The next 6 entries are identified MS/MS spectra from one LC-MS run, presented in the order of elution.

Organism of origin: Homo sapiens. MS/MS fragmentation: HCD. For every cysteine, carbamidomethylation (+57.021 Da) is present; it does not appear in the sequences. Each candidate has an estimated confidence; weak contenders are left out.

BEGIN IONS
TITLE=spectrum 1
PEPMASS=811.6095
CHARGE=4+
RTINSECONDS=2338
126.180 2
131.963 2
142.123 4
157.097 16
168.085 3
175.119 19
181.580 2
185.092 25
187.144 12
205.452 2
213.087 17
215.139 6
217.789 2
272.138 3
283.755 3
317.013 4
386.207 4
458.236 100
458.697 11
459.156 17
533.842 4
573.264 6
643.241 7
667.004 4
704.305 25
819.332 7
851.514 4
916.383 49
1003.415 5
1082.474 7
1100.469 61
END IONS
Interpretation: ITGNYGSPVHVNHNANYSSMPSPDMDPADR
Confidence: very likely
Fragment annotation: {"y1": 175.119, "y4": 458.236, "y5": 573.264, "y6": 704.305, "y7": 819.332, "y8": 916.383, "y8++": 458.697, "y9": 1003.415, "y10": 1100.469, "b2": 215.139, "b4": 386.207, "y2-H2O": 272.138, "a2": 187.144, "int. SP-CO": 157.097, "int. SP": 185.092, "int. PD": 213.087, "int. PDMD": 459.156, "int. PSPDMD": 643.241}

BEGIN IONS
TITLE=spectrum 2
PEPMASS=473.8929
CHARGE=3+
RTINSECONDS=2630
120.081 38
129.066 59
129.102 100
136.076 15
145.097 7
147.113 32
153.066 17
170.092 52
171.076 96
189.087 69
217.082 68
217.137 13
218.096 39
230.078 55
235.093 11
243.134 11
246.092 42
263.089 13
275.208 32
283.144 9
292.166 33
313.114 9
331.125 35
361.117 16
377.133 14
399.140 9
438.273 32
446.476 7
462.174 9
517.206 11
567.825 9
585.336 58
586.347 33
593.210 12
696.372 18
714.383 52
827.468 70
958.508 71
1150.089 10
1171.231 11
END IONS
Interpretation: TDNMMLEFYKK
Confidence: near certain
Fragment annotation: {"y1": 147.113, "y2": 275.208, "y3": 438.273, "y4": 585.336, "y5": 714.383, "y6": 827.468, "y7": 958.508, "b2": 217.082, "b3": 331.125, "b5": 593.210, "y1-H2O": 129.102, "y5-H2O": 696.372, "b3-H2O": 313.114, "a2": 189.087, "int. NM-CO": 218.096, "int. DN": 230.078, "int. MM-CO": 235.093, "int. LE": 243.134, "int. NM": 246.092, "int. MM": 263.089, "int. YK": 292.166, "int. DNM": 361.117, "int. NMM": 377.133, "immonium F": 120.081, "immonium Y": 136.076}

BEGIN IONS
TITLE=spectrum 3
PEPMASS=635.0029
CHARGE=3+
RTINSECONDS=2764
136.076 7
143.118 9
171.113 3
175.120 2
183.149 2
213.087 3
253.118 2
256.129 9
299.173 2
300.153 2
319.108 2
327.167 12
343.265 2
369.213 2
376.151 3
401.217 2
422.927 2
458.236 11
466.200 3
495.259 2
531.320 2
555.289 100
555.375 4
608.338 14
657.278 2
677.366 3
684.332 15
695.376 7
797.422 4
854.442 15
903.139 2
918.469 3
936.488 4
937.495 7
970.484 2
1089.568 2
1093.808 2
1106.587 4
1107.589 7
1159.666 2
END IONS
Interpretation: SPAAPALSPSGLGLQ(deam)PGPER
Confidence: near certain
Fragment annotation: {"y1": 175.120, "y3": 401.217, "y4": 458.236, "y5": 555.289, "y6": 684.332, "y7": 797.422, "y8": 854.442, "b3": 256.129, "b4": 327.167, "b6": 495.259, "b7": 608.338, "b8": 695.376, "b11": 936.488, "b13": 1106.587, "b8-H2O": 677.366, "b11-H2O": 918.469, "a4": 299.173, "int. GL-CO": 143.118, "int. GL": 171.113, "int. PALS": 369.213}

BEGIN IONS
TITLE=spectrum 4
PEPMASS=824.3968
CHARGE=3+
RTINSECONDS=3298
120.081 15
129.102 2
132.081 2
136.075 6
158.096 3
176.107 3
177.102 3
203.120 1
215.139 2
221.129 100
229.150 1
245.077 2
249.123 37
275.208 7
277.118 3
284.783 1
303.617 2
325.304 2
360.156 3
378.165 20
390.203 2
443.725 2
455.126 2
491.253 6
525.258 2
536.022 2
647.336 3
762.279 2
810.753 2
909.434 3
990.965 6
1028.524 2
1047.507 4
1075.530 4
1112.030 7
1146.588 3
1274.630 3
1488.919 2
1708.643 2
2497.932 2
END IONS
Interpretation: TFELYDEWIQASNVQEQDKK
Confidence: very likely
Fragment annotation: {"y2": 275.208, "y5": 647.336, "y9": 1075.530, "y11": 1274.630, "y15++": 909.434, "y16++": 990.965, "y17++": 1047.507, "y18++": 1112.030, "b2": 249.123, "b3": 378.165, "b4": 491.253, "y1-H2O": 129.102, "b3-H2O": 360.156, "a2": 221.129, "int. DE": 245.077, "int. FE": 277.118, "int. FEL": 390.203, "immonium F": 120.081, "immonium Y": 136.075}

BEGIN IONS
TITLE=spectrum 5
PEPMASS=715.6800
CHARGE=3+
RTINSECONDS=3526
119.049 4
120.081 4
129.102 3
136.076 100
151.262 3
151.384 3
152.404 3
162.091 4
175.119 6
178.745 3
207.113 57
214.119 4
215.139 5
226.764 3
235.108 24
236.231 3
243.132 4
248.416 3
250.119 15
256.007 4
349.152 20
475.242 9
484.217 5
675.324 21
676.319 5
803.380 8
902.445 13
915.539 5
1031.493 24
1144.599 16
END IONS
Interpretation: YANYFQTLIEVQAEYHR
Confidence: very likely
Fragment annotation: {"y1": 175.119, "y3": 475.242, "y5": 675.324, "y6": 803.380, "y7": 902.445, "y8": 1031.493, "b2": 235.108, "b3": 349.152, "a2": 207.113, "int. TL": 215.139, "int. IE": 243.132, "immonium F": 120.081, "immonium Y": 136.076}

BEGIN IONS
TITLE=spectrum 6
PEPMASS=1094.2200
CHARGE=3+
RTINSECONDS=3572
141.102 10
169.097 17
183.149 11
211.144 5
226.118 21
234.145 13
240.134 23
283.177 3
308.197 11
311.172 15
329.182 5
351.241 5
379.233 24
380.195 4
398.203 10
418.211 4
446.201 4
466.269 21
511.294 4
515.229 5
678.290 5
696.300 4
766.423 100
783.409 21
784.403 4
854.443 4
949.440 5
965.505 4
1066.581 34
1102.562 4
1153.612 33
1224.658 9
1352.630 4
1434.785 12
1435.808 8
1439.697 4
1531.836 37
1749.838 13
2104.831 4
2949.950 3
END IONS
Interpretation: SYPQGYSLASGQLSPAAAPPLASPSVFTSTLSK
Confidence: very likely
Fragment annotation: {"y2": 234.145, "y10": 1066.581, "y11": 1153.612, "y12": 1224.658, "y14": 1434.785, "y15": 1531.836, "y15++": 766.423, "b6": 696.300, "b18": 1749.838, "b5-H2O": 515.229, "b6-H2O": 678.290, "b9-H2O": 949.440, "int. PA-CO": 141.102, "int. PA": 169.097, "int. PL-CO": 183.149, "int. PL": 211.144, "int. PQ": 226.118, "int. PAA": 240.134, "int. PPL": 308.197, "int. PAAA": 311.172, "int. QLS": 329.182, "int. APPL": 379.233, "int. YPQG": 446.201, "int. PPLAS": 466.269}